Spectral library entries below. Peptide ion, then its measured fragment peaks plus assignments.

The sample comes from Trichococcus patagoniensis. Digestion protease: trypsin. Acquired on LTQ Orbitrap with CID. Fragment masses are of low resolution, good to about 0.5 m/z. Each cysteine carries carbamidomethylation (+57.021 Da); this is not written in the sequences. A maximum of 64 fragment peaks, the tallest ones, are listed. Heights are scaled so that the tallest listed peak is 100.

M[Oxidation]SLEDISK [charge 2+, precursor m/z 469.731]
mass 156.89 | intensity 2
mass 175.15 | intensity 2
mass 205.00 | intensity 3
mass 234.15 | intensity 5 | annotation y2
mass 235.03 | intensity 5 | annotation b2
mass 246.11 | intensity 3
mass 248.10 | intensity 3
mass 262.24 | intensity 7
mass 334.11 | intensity 3
mass 341.78 | intensity 3
mass 347.08 | intensity 5 | annotation y3
mass 348.08 | intensity 6 | annotation b3
mass 387.17 | intensity 4
mass 390.80 | intensity 6
mass 400.00 | intensity 2
mass 406.11 | intensity 3
mass 410.04 | intensity 3
mass 414.95 | intensity 6
mass 419.87 | intensity 3
mass 425.07 | intensity 7
mass 426.12 | intensity 3
mass 428.67 | intensity 6
mass 437.64 | intensity 60
mass 438.86 | intensity 5
mass 441.19 | intensity 3
mass 446.64 | intensity 2
mass 447.68 | intensity 9
mass 448.58 | intensity 2
mass 450.74 | intensity 2
mass 451.54 | intensity 9
mass 454.97 | intensity 20
mass 456.15 | intensity 5
mass 459.92 | intensity 22
mass 460.80 | intensity 100 | annotation precursor-H2O²⁺
mass 462.24 | intensity 4 | annotation y4
mass 482.16 | intensity 27
mass 483.32 | intensity 8
mass 494.77 | intensity 4
mass 506.21 | intensity 2
mass 512.26 | intensity 4
mass 536.44 | intensity 8
mass 579.01 | intensity 7
mass 579.97 | intensity 4
mass 590.68 | intensity 3
mass 591.30 | intensity 14 | annotation y5
mass 592.26 | intensity 2
mass 595.43 | intensity 4
mass 596.45 | intensity 3
mass 621.20 | intensity 10
mass 658.13 | intensity 5
mass 658.94 | intensity 2
mass 674.77 | intensity 2
mass 703.67 | intensity 3
mass 704.27 | intensity 16 | annotation y6
mass 709.25 | intensity 4
mass 710.37 | intensity 2
mass 734.22 | intensity 21
mass 744.94 | intensity 2
mass 763.59 | intensity 3
mass 764.35 | intensity 3 | annotation a7
mass 780.36 | intensity 9
mass 781.32 | intensity 3
mass 791.35 | intensity 5 | annotation y7
mass 801.31 | intensity 7
Chance of being right: 0.99

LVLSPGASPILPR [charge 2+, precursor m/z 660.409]
mass 213.15 | intensity 4
mass 272.30 | intensity 8
mass 325.91 | intensity 4
mass 367.57 | intensity 5
mass 385.06 | intensity 11 | annotation y3
mass 394.82 | intensity 7
mass 412.90 | intensity 33
mass 454.33 | intensity 31 | annotation y9²⁺
mass 489.95 | intensity 5
mass 497.71 | intensity 23 | annotation y10²⁺
mass 500.90 | intensity 5
mass 527.81 | intensity 3
mass 535.44 | intensity 6
mass 545.26 | intensity 5
mass 550.27 | intensity 13
mass 551.10 | intensity 3
mass 554.02 | intensity 32 | annotation y11²⁺
mass 560.34 | intensity 4
mass 575.23 | intensity 5
mass 595.26 | intensity 10 | annotation y5
mass 608.41 | intensity 5
mass 614.93 | intensity 18
mass 615.89 | intensity 5
mass 624.43 | intensity 6
mass 638.18 | intensity 13 | annotation b7
mass 642.32 | intensity 11
mass 643.33 | intensity 10
mass 647.88 | intensity 6
mass 650.56 | intensity 6
mass 651.35 | intensity 26 | annotation precursor-H2O²⁺
mass 682.58 | intensity 11
mass 692.47 | intensity 4
mass 701.90 | intensity 13
mass 707.34 | intensity 5 | annotation b8-H2O
mass 724.54 | intensity 3
mass 725.15 | intensity 15 | annotation b8
mass 735.66 | intensity 4
mass 736.95 | intensity 6
mass 744.54 | intensity 8
mass 749.24 | intensity 15
mass 761.16 | intensity 4
mass 770.33 | intensity 4
mass 771.11 | intensity 6
mass 772.26 | intensity 3
mass 780.42 | intensity 4
mass 791.57 | intensity 3
mass 792.88 | intensity 12
mass 808.55 | intensity 7
mass 810.50 | intensity 11 | annotation y8
mass 845.49 | intensity 3
mass 860.22 | intensity 4
mass 878.36 | intensity 9
mass 888.03 | intensity 7
mass 889.04 | intensity 3
mass 907.40 | intensity 100 | annotation y9
mass 934.99 | intensity 9
mass 984.27 | intensity 4
mass 994.36 | intensity 27 | annotation y10
mass 1001.16 | intensity 20
mass 1048.07 | intensity 10
mass 1048.80 | intensity 3
mass 1069.10 | intensity 3
mass 1100.04 | intensity 4
mass 1107.49 | intensity 15 | annotation y11
Chance of being right: 0.99

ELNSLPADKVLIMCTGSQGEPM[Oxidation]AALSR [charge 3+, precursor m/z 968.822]
mass 556.83 | intensity 6
mass 688.74 | intensity 9
mass 689.37 | intensity 58 | annotation y19³⁺
mass 690.33 | intensity 18
mass 761.25 | intensity 83 | annotation y7
mass 762.35 | intensity 16 | annotation y7 iso1
mass 802.26 | intensity 22
mass 803.33 | intensity 12
mass 843.43 | intensity 9 | annotation b15²⁺
mass 863.22 | intensity 10
mass 867.00 | intensity 8
mass 868.29 | intensity 6
mass 872.05 | intensity 7 | annotation b16²⁺
mass 875.20 | intensity 8
mass 890.35 | intensity 12 | annotation y8
mass 915.09 | intensity 12
mass 915.84 | intensity 18 | annotation b17²⁺
mass 916.66 | intensity 7
mass 922.08 | intensity 7
mass 923.26 | intensity 7
mass 928.04 | intensity 9
mass 932.29 | intensity 8
mass 936.49 | intensity 47
mass 937.24 | intensity 50
mass 940.59 | intensity 7
mass 942.39 | intensity 7
mass 947.31 | intensity 42 | annotation y9
mass 948.65 | intensity 16
mass 956.31 | intensity 7
mass 956.93 | intensity 12
mass 959.54 | intensity 15
mass 985.99 | intensity 7
mass 1007.98 | intensity 10 | annotation b19²⁺
mass 1021.07 | intensity 10
mass 1022.25 | intensity 7
mass 1063.49 | intensity 12 | annotation b20-H2O²⁺
mass 1072.12 | intensity 100 | annotation b20²⁺
mass 1072.92 | intensity 74
mass 1074.01 | intensity 6
mass 1110.32 | intensity 8
mass 1134.24 | intensity 11
mass 1135.20 | intensity 20
mass 1174.58 | intensity 15 | annotation y22²⁺
mass 1195.29 | intensity 7
mass 1228.94 | intensity 7
mass 1230.01 | intensity 13 | annotation b23²⁺
mass 1230.80 | intensity 6
mass 1231.76 | intensity 7
mass 1247.43 | intensity 42
mass 1248.33 | intensity 33
mass 1249.34 | intensity 17
mass 1265.62 | intensity 46 | annotation b24²⁺
mass 1266.56 | intensity 7
mass 1293.65 | intensity 12 | annotation b12
mass 1294.36 | intensity 7
mass 1312.87 | intensity 7
mass 1321.64 | intensity 9
mass 1322.32 | intensity 67 | annotation b25²⁺
mass 1339.58 | intensity 7
mass 1365.42 | intensity 9
mass 1366.14 | intensity 9 | annotation b26²⁺
mass 1424.14 | intensity 6
mass 1425.42 | intensity 8
mass 1604.51 | intensity 9
Chance of being right: 0.99

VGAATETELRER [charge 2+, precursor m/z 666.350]
mass 227.79 | intensity 4
mass 271.07 | intensity 5
mass 287.21 | intensity 5 | annotation y2-NH3
mass 304.19 | intensity 9 | annotation y2
mass 382.09 | intensity 4
mass 399.24 | intensity 5
mass 402.34 | intensity 16 | annotation y6²⁺
mass 416.95 | intensity 5
mass 443.21 | intensity 9 | annotation y3-NH3
mass 492.79 | intensity 4
mass 508.22 | intensity 5
mass 511.10 | intensity 11
mass 513.15 | intensity 5
mass 517.52 | intensity 7
mass 529.33 | intensity 4 | annotation b6
mass 531.58 | intensity 5
mass 535.26 | intensity 4
mass 538.31 | intensity 4
mass 552.89 | intensity 8 | annotation y9²⁺
mass 555.36 | intensity 5 | annotation y4-H2O
mass 556.29 | intensity 13 | annotation y4-NH3
mass 570.83 | intensity 5
mass 573.38 | intensity 38 | annotation y4
mass 574.53 | intensity 7 | annotation y4 iso1
mass 588.32 | intensity 15 | annotation y10²⁺
mass 589.00 | intensity 4
mass 599.44 | intensity 6
mass 616.95 | intensity 14 | annotation y11²⁺
mass 617.61 | intensity 4
mass 629.23 | intensity 5
mass 636.17 | intensity 7
mass 644.42 | intensity 39
mass 645.35 | intensity 12
mass 648.09 | intensity 6
mass 648.90 | intensity 27
mass 657.58 | intensity 100 | annotation precursor-H2O²⁺
mass 685.40 | intensity 7 | annotation y5-NH3
mass 741.26 | intensity 8 | annotation b8-H2O
mass 743.43 | intensity 7
mass 758.41 | intensity 4
mass 785.63 | intensity 7
mass 786.48 | intensity 23 | annotation y6-NH3
mass 803.42 | intensity 21 | annotation y6
mass 804.35 | intensity 5 | annotation y6 iso1
mass 872.57 | intensity 7 | annotation b9
mass 897.34 | intensity 5
mass 914.82 | intensity 7
mass 915.44 | intensity 13 | annotation y7-NH3
mass 916.26 | intensity 4 | annotation y7-NH3 iso1
mass 973.51 | intensity 8
mass 1015.70 | intensity 5
mass 1016.48 | intensity 20 | annotation y8-NH3
mass 1017.46 | intensity 4 | annotation y8-NH3 iso1
mass 1028.35 | intensity 12
mass 1033.31 | intensity 6
mass 1044.44 | intensity 4
mass 1087.56 | intensity 7 | annotation y9-NH3
mass 1088.49 | intensity 4 | annotation y9-NH3 iso1
mass 1129.35 | intensity 9
mass 1130.42 | intensity 5
mass 1157.41 | intensity 54 | annotation b11
mass 1158.52 | intensity 24 | annotation b11 iso1
mass 1175.65 | intensity 14 | annotation y10
mass 1215.48 | intensity 4
Chance of being right: 0.99

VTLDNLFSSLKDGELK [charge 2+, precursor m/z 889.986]
mass 260.15 | intensity 6 | annotation y2
mass 427.44 | intensity 5
mass 446.13 | intensity 12 | annotation y4
mass 512.03 | intensity 6
mass 525.32 | intensity 7
mass 538.44 | intensity 6
mass 543.07 | intensity 12 | annotation b5
mass 557.36 | intensity 6
mass 560.99 | intensity 15 | annotation y5
mass 562.40 | intensity 9 | annotation y10²⁺
mass 637.83 | intensity 7
mass 639.20 | intensity 14 | annotation b6-NH3
mass 654.71 | intensity 6
mass 656.16 | intensity 10 | annotation b6
mass 675.81 | intensity 43 | annotation y12²⁺
mass 689.36 | intensity 22 | annotation y6
mass 733.23 | intensity 13 | annotation y13²⁺
mass 758.16 | intensity 5
mass 774.09 | intensity 7
mass 781.09 | intensity 8
mass 783.51 | intensity 6
mass 789.75 | intensity 71 | annotation y14²⁺
mass 790.62 | intensity 12
mass 802.52 | intensity 10 | annotation y7
mass 803.61 | intensity 8
mass 808.43 | intensity 6
mass 840.14 | intensity 15 | annotation y15²⁺
mass 840.83 | intensity 6
mass 846.23 | intensity 15
mass 851.47 | intensity 21
mass 871.26 | intensity 14 | annotation y8-H2O
mass 872.17 | intensity 16 | annotation b8-H2O or y8-NH3
mass 874.79 | intensity 15
mass 880.86 | intensity 34 | annotation precursor-H2O²⁺
mass 881.60 | intensity 10 | annotation precursor-NH3²⁺
mass 920.72 | intensity 8
mass 921.58 | intensity 7
mass 942.15 | intensity 11
mass 958.44 | intensity 10
mass 976.32 | intensity 74 | annotation y9
mass 977.34 | intensity 21
mass 1040.98 | intensity 6
mass 1057.72 | intensity 8
mass 1071.92 | intensity 8
mass 1078.34 | intensity 8
mass 1087.13 | intensity 10
mass 1090.39 | intensity 7 | annotation b10
mass 1122.81 | intensity 11
mass 1123.41 | intensity 100 | annotation y10
mass 1124.46 | intensity 28 | annotation y10 iso1
mass 1193.71 | intensity 6
mass 1236.48 | intensity 18 | annotation y11
mass 1316.64 | intensity 9
mass 1319.30 | intensity 6
mass 1333.34 | intensity 42 | annotation b12
mass 1334.65 | intensity 14
mass 1350.29 | intensity 21 | annotation y12
mass 1351.33 | intensity 12 | annotation y12 iso1
mass 1465.42 | intensity 15 | annotation y13
mass 1501.54 | intensity 6 | annotation b14-H2O
mass 1519.21 | intensity 23
mass 1520.14 | intensity 7
mass 1632.49 | intensity 16 | annotation b15
mass 1633.62 | intensity 7 | annotation b15 iso1
Chance of being right: 0.99